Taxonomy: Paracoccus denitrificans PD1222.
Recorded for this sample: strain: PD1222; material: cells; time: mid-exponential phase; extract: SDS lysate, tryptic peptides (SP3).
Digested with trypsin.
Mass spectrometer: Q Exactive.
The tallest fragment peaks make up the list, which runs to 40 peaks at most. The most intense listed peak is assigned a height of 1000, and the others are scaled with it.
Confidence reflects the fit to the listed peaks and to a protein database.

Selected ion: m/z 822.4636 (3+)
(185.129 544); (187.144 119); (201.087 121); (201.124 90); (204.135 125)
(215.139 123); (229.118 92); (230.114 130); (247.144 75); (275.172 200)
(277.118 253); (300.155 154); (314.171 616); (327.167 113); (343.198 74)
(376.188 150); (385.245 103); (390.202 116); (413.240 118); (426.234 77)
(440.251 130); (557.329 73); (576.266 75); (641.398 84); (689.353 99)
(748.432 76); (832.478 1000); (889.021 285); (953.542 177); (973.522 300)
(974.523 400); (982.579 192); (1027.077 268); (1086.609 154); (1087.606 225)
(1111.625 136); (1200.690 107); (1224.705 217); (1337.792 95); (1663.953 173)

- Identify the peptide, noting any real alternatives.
  IAEVFELPASAILEGQRPVAVAGK - 99%

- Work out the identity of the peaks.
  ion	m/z
y2	204.135
y3	275.172
y7	641.398
y10	982.579
y11	1111.625
y12	1224.705
y13	1337.792
y15++	748.432
y17	1663.953
y17++	832.478
y18++	889.021
y19++	953.542
y20++	1027.077
b2	185.129
b3	314.171
b4	413.240
b6	689.353
b21-NH3++	1087.606
a4	385.245
internal-AE	201.087
internal-EV-CO	201.124
internal-EV	229.118
internal-ASA	230.114
internal-VF	247.144
internal-FE	277.118
internal-AEV	300.155
internal-PASA	327.167
internal-ASAI	343.198
internal-EVF	376.188
internal-FEL	390.202
internal-PASAI	440.251

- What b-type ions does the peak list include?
  b2, b3, b4 and b6.

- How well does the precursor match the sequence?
  The error is 0.0 ppm, given a calculated m/z of 822.4636.